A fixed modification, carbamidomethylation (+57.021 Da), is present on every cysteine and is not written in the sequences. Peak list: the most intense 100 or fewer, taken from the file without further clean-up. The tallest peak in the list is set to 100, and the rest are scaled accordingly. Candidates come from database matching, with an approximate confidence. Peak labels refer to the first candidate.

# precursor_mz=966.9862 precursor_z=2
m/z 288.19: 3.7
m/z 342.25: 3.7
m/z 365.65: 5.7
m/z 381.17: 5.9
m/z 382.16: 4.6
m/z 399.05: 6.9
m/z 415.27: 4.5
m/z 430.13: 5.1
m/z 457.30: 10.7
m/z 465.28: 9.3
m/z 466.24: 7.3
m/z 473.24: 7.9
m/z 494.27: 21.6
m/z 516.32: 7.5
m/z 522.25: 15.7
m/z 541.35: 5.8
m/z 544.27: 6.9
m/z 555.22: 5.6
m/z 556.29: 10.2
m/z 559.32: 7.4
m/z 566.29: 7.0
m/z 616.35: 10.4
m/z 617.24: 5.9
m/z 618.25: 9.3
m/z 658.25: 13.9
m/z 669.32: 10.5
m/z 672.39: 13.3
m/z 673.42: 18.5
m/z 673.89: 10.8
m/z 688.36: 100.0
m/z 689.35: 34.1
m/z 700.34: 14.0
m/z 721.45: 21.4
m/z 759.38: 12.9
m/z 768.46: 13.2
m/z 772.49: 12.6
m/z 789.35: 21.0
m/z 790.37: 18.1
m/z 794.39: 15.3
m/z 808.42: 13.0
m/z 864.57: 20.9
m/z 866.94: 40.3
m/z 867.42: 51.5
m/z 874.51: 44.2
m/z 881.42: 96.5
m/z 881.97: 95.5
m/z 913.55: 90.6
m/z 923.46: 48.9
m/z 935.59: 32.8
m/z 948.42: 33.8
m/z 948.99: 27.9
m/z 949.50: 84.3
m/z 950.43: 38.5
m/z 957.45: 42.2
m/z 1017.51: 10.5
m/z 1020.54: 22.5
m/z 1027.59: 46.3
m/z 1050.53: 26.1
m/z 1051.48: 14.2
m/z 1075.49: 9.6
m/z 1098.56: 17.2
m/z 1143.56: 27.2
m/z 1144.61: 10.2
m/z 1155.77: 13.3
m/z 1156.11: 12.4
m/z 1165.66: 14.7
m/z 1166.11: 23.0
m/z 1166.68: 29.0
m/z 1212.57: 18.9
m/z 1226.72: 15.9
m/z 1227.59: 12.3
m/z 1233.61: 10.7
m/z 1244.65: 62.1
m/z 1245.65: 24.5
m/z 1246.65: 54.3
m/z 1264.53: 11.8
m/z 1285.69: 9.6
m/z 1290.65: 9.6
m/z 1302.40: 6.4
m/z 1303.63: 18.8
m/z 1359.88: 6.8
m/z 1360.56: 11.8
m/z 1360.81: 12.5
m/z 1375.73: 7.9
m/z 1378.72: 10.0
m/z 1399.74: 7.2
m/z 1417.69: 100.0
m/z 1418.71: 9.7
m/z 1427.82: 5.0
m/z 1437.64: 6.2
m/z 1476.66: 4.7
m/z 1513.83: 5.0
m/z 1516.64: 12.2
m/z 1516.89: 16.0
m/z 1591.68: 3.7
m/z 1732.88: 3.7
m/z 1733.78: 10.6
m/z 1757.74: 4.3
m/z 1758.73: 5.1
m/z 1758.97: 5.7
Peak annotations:
288.19  y2
430.13  y4
559.32  y5
658.25  y6
913.55  y9
1027.59  y10
1098.56  y11
1212.57  y12
1375.73  y13
688.36  y13++
1476.66  y14
1591.68  y15
457.30  b4
721.45  b6
1020.54  b9
1758.97  b17
Possible sequences:
- ILDDTYNANPASVEAALR, probability 0.90
- TESVVGGGPVDATFQAIER, probability 0.05
Another sequence also explains some of the peaks.
Calculated mass: 1931.9589 Da; Mass error: -0.5 ppm; Matched intensity: 18%; Species: Acidithiobacillus caldus; Measured neutral mass: 1931.958 Da

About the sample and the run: The specimen is from Acidithiobacillus caldus. Sample conditions: material: planktonic cells. The protease here was trypsin. Instrument for these spectra: LTQ Orbitrap Elite. Fragment masses are of low resolution, good to about 0.5 m/z.